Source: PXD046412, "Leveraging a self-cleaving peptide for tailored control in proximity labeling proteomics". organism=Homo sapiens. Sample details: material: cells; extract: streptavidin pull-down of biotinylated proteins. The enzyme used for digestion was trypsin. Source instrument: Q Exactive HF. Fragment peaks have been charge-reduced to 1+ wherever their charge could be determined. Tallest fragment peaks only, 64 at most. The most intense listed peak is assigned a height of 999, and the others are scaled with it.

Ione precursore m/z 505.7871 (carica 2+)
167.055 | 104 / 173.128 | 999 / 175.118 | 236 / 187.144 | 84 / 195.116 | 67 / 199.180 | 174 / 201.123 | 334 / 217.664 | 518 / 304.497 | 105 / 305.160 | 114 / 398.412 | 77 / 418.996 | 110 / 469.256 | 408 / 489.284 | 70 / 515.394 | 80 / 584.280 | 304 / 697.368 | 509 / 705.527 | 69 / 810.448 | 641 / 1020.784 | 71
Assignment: SLLIDFFR
Est. probability: 99%
Formula: C49H75N11O12
Precursor mass error: -0.0 ppm
Backbone bonds with an ion: 5 of 7
Protein's organism: Homo sapiens
Peak labels: a2 = 173.128, y1 = 175.118, b2 = 201.123, y2-NH3 = 305.160, y3 = 469.256, y4 = 584.280, y5 = 697.368, y6 = 810.448